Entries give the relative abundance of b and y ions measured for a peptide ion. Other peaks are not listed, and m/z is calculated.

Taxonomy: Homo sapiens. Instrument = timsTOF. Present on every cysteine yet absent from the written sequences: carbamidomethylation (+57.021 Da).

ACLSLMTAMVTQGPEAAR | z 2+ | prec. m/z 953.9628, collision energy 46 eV
345.159/515 [b3+]
432.191/306 [b4+]
543.289/625 [y5+]
545.275/656 [b5+]
600.310/999 [y6+]
676.316/61 [b6+]
728.369/901 [y7+]
829.416/343 [y8+]
848.400/190 [b8+]
928.485/239 [y9+]
1059.525/184 [y10+]
1130.562/55 [y11+]
1231.610/343 [y12+]
1362.650/86 [y13+]
1364.637/300 [b13+]

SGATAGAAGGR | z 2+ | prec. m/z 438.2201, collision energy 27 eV
289.162/237 [y3+]
360.199/294 [y4+]
388.183/460 [b5+]
431.236/342 [y5+]
488.258/964 [y6+]
516.241/149 [b7+]
559.295/999 [y7+]
660.342/670 [y8+]
731.379/276 [y9+]

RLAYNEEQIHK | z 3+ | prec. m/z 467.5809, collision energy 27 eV
341.230/848 [b3+]
504.293/959 [b4+]
525.314/666 [y4+]
618.336/999 [b5+]
654.357/596 [y5+]
747.378/141 [b6+]
1004.480/515 [b8+]

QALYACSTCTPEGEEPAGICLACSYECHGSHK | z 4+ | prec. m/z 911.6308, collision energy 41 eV
313.187/613 [b3+]
371.204/663 [y3+]
428.225/613 [y4+]
476.250/801 [b4+]
547.287/633 [b5+]
552.730/979 [y9++]
707.318/514 [b6+]
794.350/317 [b7+]
804.821/761 [y13++]
854.357/386 [y7+]
889.874/544 [y15++]
895.398/485 [b8+]
973.919/297 [y17++]
1017.421/682 [y8+]
1038.440/485 [y18++]
1055.428/999 [b9+]
1102.962/860 [y19++]
1104.453/297 [y9+]
1131.472/603 [y20++]
1156.476/495 [b10+]
1244.520/495 [y22++]
1264.483/89 [y10+]
1382.572/485 [b12+]

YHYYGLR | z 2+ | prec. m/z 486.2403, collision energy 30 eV
301.130/270 [b2+]
345.224/414 [y3+]
508.288/265 [y4+]
671.351/999 [y5+]
808.410/307 [y6+]

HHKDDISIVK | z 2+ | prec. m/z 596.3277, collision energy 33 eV
246.181/534 [y2+]
275.125/950 [b2+]
403.220/999 [b3+]
559.381/594 [y5+]
633.274/702 [b5+]
674.408/198 [y6+]
746.358/633 [b6+]
789.435/465 [y7+]
833.390/415 [b7+]
917.530/504 [y8+]
946.474/564 [b8+]
1045.542/287 [b9+]
1054.589/99 [y9+]

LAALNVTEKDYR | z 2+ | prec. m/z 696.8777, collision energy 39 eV
338.182/999 [y2+]
710.347/409 [y5+]
811.394/200 [y6+]
910.463/509 [y7+]
1024.506/545 [y8+]
1055.573/445 [b10+]

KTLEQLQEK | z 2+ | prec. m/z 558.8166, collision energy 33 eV
276.155/786 [y2+]
404.214/351 [y3+]
472.277/870 [b4+]
517.298/185 [y4+]
600.335/906 [b5+]
645.357/555 [y5+]
713.419/453 [b6+]
774.399/999 [y6+]
887.483/601 [y7+]
970.520/943 [b8+]
988.531/777 [y8+]

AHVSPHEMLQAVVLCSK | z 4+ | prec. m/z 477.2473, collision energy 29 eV
308.172/381 [b3+]
379.683/999 [b7++]
394.175/361 [y3+]
395.204/263 [b4+]
445.203/697 [b8++]
492.257/329 [b5+]
501.745/440 [b9++]
507.260/223 [y4+]
565.774/72 [b10++]
601.293/776 [b11++]
606.328/618 [y5+]
629.315/473 [b6+]
705.396/72 [y6+]
776.433/408 [y7+]
1002.483/256 [b9+]

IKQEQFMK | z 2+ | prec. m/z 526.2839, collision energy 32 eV
278.153/612 [y2+]
370.245/506 [b3+]
425.222/661 [y3+]
499.287/837 [b4+]
553.280/464 [y4+]
682.323/422 [y5+]
774.414/654 [b6+]
810.381/999 [y6+]
905.455/443 [b7+]
938.476/929 [y7+]

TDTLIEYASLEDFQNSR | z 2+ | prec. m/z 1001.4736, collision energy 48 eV
318.130/735 [b3+]
431.214/597 [b4+]
504.252/792 [y4+]
544.298/459 [b5+]
651.321/712 [y5+]
673.340/689 [b6+]
766.348/609 [y6+]
836.404/103 [b7+]
895.390/999 [y7+]
907.441/746 [b8+]
994.473/539 [b9+]
1008.474/539 [y8+]
1095.506/758 [y9+]
1107.557/792 [b10+]
1166.544/539 [y10+]
1329.607/471 [y11+]
1458.650/299 [y12+]
1571.734/413 [y13+]

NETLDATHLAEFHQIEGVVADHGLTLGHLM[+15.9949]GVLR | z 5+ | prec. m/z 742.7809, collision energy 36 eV
345.140/412 [b3+]
458.225/533 [b4+]
556.816/400 [y10++]
591.328/484 [y5+]
598.283/291 [b11++]
641.869/394 [y12++]
704.412/266 [y6+]
767.912/999 [y14++]
803.430/400 [y15++]
841.471/279 [y7+]
852.964/557 [y16++]
898.493/157 [y8+]
902.499/345 [y17++]
925.439/587 [b16++]
931.009/539 [y18++]
995.479/61 [b9+]
1003.484/430 [b18++]
1052.073/345 [y20++]
1116.102/369 [y21++]
1184.631/333 [y22++]
1282.730/109 [y12+]

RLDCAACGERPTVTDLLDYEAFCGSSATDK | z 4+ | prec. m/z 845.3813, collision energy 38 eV
385.219/250 [b3+]
616.287/609 [b5+]
665.310/909 [y7+]
825.341/569 [y8+]
851.885/579 [b15++]
908.427/999 [b16++]
964.969/849 [b17++]
972.409/450 [y9+]
1022.483/669 [b18++]
1043.446/460 [y10+]
1104.015/250 [b19++]
1168.536/310 [b20++]
1172.489/410 [y11+]
1204.054/969 [b21++]